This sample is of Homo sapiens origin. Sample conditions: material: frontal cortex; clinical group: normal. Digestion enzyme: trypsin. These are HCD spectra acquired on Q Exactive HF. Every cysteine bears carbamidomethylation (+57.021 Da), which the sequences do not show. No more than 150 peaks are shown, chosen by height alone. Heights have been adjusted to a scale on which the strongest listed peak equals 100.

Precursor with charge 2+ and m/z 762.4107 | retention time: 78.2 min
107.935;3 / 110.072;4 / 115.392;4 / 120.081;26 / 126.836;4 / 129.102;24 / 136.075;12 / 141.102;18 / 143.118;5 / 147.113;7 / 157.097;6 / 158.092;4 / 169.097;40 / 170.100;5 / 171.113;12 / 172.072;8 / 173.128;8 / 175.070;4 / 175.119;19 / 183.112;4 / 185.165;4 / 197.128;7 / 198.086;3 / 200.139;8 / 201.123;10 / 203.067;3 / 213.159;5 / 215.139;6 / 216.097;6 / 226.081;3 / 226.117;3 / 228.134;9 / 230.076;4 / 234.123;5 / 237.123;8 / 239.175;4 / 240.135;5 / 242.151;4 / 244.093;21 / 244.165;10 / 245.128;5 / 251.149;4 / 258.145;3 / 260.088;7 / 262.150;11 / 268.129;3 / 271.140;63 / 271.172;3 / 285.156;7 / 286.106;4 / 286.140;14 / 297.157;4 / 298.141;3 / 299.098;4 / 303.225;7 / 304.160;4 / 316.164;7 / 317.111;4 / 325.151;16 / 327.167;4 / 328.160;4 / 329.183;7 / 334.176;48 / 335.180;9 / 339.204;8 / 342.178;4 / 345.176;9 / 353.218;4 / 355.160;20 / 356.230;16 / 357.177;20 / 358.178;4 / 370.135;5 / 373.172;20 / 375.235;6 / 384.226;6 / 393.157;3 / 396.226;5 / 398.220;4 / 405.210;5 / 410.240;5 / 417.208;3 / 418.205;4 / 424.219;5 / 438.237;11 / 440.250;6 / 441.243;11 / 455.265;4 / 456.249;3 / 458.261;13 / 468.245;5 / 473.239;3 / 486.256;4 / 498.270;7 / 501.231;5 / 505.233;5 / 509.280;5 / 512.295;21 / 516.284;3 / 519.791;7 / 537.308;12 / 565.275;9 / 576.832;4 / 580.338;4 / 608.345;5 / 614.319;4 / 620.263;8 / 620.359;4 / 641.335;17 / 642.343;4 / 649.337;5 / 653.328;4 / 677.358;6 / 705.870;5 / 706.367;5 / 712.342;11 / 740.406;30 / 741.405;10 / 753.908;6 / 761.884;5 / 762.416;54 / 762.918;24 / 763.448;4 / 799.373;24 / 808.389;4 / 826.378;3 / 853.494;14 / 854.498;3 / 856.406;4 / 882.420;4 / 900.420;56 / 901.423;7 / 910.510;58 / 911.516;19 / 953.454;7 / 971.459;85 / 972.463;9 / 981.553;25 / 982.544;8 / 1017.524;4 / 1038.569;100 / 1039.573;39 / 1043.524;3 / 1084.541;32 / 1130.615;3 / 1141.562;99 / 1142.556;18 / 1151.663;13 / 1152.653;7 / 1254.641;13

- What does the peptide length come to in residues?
  Length: 15 residues.

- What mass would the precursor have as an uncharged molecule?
  Evaluating 2 × (m/z − 1.00728) gives 1522.807 Da.

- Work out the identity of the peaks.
  y1 at 175.119, y2 at 262.150, y3 at 375.235, y4 at 512.295, y5 at 641.335, y6 at 740.406, y7 at 853.494, y8 at 910.510, y9 at 981.553, y10 at 1038.569, y10++ at 519.791, y11 at 1151.663, y13++ at 677.358, y14++ at 705.870, b2 at 171.113, b3 at 286.140, b4 at 373.172, b5 at 486.256, b7 at 614.319, y1-NH3 at 158.092, b3-H2O at 268.129, b4-H2O at 355.160, b5-H2O at 468.245, b8-H2O at 653.328, a2 at 143.118, a3 at 258.145, a4 at 345.176, a5 at 458.261, parent++ at 762.416, int. LGA at 242.151, int. GDS at 260.088, int. SLGA at 329.183, imm(H) at 110.072, y5 13C at 642.343, y14++ 13C at 706.367, y6 13C at 741.405, parent++ 13C at 762.918, y7 13C at 854.498, y8 13C at 911.516, y10 13C at 1039.573

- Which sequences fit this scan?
  LGDSLGAGIVEHLSR 99%

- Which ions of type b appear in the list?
  b2, b3, b4, b5 and b7.